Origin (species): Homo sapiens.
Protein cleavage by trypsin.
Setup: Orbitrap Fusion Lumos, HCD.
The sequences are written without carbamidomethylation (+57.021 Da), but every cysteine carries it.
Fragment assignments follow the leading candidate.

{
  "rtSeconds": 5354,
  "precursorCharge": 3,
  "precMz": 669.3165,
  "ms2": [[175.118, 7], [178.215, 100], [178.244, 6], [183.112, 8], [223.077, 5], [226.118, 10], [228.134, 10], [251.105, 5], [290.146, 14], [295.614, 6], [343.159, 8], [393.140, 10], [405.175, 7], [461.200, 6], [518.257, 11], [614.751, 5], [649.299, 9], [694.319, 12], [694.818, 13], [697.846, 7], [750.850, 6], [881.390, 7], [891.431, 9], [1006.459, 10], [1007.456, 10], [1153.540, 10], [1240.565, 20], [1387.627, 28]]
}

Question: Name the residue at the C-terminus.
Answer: Arginine [R].

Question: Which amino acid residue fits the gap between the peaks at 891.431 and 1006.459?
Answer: Observed 115.028, residue mass 115.027, matched to aspartate (D).

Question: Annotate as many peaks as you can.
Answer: 175.118 is y1 +R, 290.146 is y2 +D, 405.175 is y3 +D, 518.257 is y4 +L, 649.299 is y5 +M, 891.431 is y6 +K(gg), 1006.459 is y7 +D, 1153.540 is y8 +F, 1240.565 is y9 +S, 1387.627 is y10 +F, 694.319 is y10^2+, 750.850 is y11^2+ +I, 228.134 is b2 +LN, 343.159 is b3 +D, 881.390 is y13-17^2+, 393.140 is int NDY, 694.818 is y10^2+ M+1, 1007.456 is y7 M+1

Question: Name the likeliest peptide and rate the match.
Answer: {"LNDYIFSFDK(gg)MLDDR": "99%"}